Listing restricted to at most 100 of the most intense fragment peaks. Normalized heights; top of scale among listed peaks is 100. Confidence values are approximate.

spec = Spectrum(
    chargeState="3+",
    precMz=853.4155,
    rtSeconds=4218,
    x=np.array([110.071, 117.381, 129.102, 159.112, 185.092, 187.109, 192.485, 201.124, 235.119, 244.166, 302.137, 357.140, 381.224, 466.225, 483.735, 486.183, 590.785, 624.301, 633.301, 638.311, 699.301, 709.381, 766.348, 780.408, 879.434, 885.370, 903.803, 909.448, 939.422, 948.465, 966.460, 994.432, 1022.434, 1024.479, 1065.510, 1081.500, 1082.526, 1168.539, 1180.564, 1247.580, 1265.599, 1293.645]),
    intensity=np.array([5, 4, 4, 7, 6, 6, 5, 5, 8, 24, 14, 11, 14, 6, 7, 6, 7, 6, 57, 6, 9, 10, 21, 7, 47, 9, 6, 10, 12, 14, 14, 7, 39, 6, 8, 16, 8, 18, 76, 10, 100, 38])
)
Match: GALGDHSQISVDIPSGDEAAAWHPK
Chance of being right: 0.99
Not ruled out: none
Modifications: none
Molecular formula: C111H168N32O38
Calculated monoisotopic mass: 2557.2197 Da
Precursor error: +1.9 ppm
Share of listed intensity explained: 84%
Bonds covered: 13 of 24
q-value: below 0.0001
Stretches of unproven order: G1-Q8, V11-D12, A20-W22, P24-K25
Peak labels: 244.166 = y2 | 381.224 = y3 | 709.381 = y6 | 780.408 = y7 | 909.448 = y8 | 1024.479 = y9 | 1081.500 = y10 | 1168.539 = y11 | 1265.599 = y12 | 633.301 = y12(2+) | 766.348 = b8 | 879.434 = b9 | 966.460 = b10 | 483.735 = b10(2+) | 1180.564 = b12 | 590.785 = b12(2+) | 1293.645 = b13 | 129.102 = y1-18 | 1247.580 = y12-18 | 624.301 = y12-18(2+) | 948.465 = b10-18 | 638.311 = b13-18(2+) | 159.112 = internal SV-28 | 185.092 = internal PS | 187.109 = internal SV | 201.124 = internal IS | 235.119 = internal HP | 302.137 = internal SVD | 357.140 = internal PSGD | 486.183 = internal PSGDE | 110.071 = immonium H

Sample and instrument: Origin (species): Toxoplasma gondii ME49. Conditions of this sample: strain: ME49; extract: in-gel tryptic digest. enzyme=trypsin. Acquired on Orbitrap Eclipse.